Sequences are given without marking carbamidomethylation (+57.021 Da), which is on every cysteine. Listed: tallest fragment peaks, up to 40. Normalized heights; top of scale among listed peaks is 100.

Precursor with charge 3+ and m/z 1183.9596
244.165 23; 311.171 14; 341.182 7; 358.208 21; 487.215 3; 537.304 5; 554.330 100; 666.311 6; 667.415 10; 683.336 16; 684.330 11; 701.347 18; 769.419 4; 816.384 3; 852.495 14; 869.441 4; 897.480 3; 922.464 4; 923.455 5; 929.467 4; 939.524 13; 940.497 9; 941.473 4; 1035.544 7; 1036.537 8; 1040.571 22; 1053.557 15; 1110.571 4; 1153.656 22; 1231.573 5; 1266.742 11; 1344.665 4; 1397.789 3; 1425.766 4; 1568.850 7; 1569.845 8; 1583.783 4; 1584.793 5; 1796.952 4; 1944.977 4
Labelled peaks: 244.165 [y2] | 311.171 [internal-PVN] | 341.182 [y3-17] | 358.208 [y3] | 537.304 [y5-17] | 554.330 [y5] | 667.415 [y6] | 683.336 [b7-18] | 701.347 [b7] | 852.495 [y8] | 869.441 [b9] | 922.464 [b10-18] | 923.455 [b10-17] | 939.524 [y9] | 1035.544 [b11-18] | 1036.537 [b11-17] | 1040.571 [y10] | 1053.557 [b11] | 1110.571 [b12] | 1153.656 [y11] | 1266.742 [y12] | 1397.789 [y13] | 1568.850 [y15] | 1569.845 [y15 isotope] | 1796.952 [y17]
Proposed peptide: TIATENAPAAIGPYVQGVDLGNMIITSGQIPVNPK, highly likely
Elemental formula: C157H257N41O50S
Calculated monoisotopic mass: 3548.8549 Da
Mass error: +0.6 ppm
Intensity explained: 83%
Backbone bonds with an ion: 16 of 34
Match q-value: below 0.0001
Neutral mass: 3548.857 Da

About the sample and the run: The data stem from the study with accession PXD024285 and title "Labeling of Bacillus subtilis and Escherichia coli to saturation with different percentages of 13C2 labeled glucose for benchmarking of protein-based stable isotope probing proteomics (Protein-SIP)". Species listed for the study: Escherichia coli and Bacillus subtilis subsp. subtilis 6051-HGW. Digested with trypsin. Instrument used: Q Exactive Plus. Fragmentation used: HCD.